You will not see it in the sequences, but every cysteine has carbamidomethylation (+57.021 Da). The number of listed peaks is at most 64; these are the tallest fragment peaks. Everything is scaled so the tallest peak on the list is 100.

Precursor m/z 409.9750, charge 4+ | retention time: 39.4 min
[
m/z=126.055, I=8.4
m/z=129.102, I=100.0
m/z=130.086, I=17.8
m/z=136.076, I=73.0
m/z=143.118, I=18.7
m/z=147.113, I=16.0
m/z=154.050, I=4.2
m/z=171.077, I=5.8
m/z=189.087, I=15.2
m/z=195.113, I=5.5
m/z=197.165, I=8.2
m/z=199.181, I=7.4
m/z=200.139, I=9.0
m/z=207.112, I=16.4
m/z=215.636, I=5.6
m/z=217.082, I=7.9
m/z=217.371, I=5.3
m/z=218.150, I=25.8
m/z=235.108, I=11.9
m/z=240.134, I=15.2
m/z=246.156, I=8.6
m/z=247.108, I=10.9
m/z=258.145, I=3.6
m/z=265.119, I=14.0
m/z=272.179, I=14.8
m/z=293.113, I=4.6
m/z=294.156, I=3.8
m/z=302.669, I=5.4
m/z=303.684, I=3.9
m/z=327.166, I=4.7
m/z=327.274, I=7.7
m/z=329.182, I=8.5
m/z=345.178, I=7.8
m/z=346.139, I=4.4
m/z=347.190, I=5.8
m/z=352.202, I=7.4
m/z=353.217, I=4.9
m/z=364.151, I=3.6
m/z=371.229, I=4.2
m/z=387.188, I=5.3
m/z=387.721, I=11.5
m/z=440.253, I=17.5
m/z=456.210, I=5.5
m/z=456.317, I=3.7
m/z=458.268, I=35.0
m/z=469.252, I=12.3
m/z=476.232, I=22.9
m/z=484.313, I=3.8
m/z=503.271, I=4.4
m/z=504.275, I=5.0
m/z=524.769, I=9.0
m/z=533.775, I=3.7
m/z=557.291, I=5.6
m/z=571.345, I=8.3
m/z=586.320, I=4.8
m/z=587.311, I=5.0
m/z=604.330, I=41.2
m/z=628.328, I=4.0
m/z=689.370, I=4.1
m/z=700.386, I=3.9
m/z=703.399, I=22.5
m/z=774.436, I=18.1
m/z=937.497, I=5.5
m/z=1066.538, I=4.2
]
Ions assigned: 147.113 (y1 +K) | 218.150 (y2 +A) | 347.190 (y3 +E) | 476.232 (y4 +E) | 604.330 (y5 +K) | 302.669 (y5^2) | 703.399 (y6 +V) | 352.202 (y6^2) | 774.436 (y7 +A) | 387.721 (y7^2) | 937.497 (y8 +Y) | 469.252 (y8^2) | 1066.538 (y9 +E) | 533.775 (y9^2) | 217.082 (b2 +SE) | 345.178 (b3 +K) | 571.345 (b5 +LI) | 700.386 (b6 +E) | 129.102 (y1-H2O) | 130.086 (y1-NH3) | 200.139 (y2-H2O) | 329.182 (y3-H2O) | 586.320 (y5-H2O) | 294.156 (y5-NH3^2) | 524.769 (y9-H2O^2) | 327.166 (b3-H2O) | 440.253 (b4-H2O) | 189.087 (a2) | 207.112 (internal-YA-CO) | 235.108 (internal-YA) | 240.134 (internal-EK-H2O) | 258.145 (internal-EK) | 265.119 (internal-EY-CO) | 293.113 (internal-EY) | 346.139 (internal-EYA-H2O) | 353.217 (internal-EKL-H2O) | 364.151 (internal-EYA) | 371.229 (internal-EKL) | 387.188 (internal-KEE) | 484.313 (internal-EKLI) | 136.076 (Imm-Y)
Candidates, best first:
1) SEKLIEYAVKEEAK (prob. 99%)
Modifications: none | Elemental formula: C73H121N17O25 | Error: -0.6 ppm | Matched intensity: 76% | Bond coverage: 11 of 13 | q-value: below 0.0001 | Protein match: Foldase protein PrsA (prsA, Q8CVC6) | Species: Streptococcus mutans | Neutral mass: 1635.871 Da | Residues the ladder does not order: S1-E2

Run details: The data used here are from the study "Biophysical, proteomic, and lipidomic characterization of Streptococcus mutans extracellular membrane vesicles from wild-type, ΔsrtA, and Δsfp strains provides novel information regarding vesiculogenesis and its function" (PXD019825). Derived from Streptococcus mutans serotype C. Sample conditions: material: cytoplasmic membrane; medium: Terleckyj defined medium; genotype: wild type. Cleavage enzyme: trypsin. MS/MS acquired on Q Exactive HF.